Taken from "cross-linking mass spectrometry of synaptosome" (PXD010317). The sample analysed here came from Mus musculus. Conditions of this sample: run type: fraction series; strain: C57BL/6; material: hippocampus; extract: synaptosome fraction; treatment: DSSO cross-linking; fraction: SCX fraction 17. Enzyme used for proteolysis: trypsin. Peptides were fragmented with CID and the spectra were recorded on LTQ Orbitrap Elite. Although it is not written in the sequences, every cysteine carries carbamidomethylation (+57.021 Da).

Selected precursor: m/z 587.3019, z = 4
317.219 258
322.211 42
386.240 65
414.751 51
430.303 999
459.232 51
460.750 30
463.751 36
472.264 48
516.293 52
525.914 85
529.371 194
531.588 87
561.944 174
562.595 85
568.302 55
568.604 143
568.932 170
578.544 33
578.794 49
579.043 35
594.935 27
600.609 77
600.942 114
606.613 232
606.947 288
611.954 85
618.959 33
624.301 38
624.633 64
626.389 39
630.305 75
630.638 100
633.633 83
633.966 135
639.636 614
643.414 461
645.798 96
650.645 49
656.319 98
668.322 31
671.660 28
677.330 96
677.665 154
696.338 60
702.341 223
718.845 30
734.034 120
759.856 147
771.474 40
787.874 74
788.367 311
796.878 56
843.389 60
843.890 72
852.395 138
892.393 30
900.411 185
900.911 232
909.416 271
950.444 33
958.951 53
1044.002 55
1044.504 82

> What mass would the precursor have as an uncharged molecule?
It comes to 2345.178 Da, via (m/z − 1.00728) × 4.

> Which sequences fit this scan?
- NGLLTDHHICEIN(+0.98)GQNVIGLK: probable

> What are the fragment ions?
317.219 [y3], 430.303 [y4], 529.371 [y5], 643.414 [y6], 322.211 [y6++], 771.474 [y7], 386.240 [y7++], 414.751 [y8++], 472.264 [y9++], 645.798 [b11++], 702.341 [b12++], 759.856 [b13++], 788.367 [b14++], 525.914 [b14+++], 852.395 [b15++], 568.604 [b15+++], 909.416 [b16++], 606.613 [b16+++], 958.951 [b17++], 639.636 [b17+++], 677.330 [b18+++], 1044.002 [b19++], 696.338 [b19+++], 734.034 [b20+++], 626.389 [y6-NH3], 463.751 [y9-NH3++], 843.389 [b15-H2O++], 900.411 [b16-H2O++], 900.911 [b16-NH3++], 950.444 [b17-NH3++], 606.947 [b16+++ M+1], 677.665 [b18+++ M+1], 843.890 [b15-H2O++ M+1], 1044.504 [b19++ M+1]

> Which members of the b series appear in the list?
b11, b12, b13, b14, b15, b16, b17, b18, b19 and b20.

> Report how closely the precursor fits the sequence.
Calculated m/z: 587.3022; error: -0.5 ppm.

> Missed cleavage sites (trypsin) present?
None were missed.

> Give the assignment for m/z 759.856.
m/z 759.856 is identified as b13++, representing the first 13 residues (NGLLTDHHICEIN), charge 2+.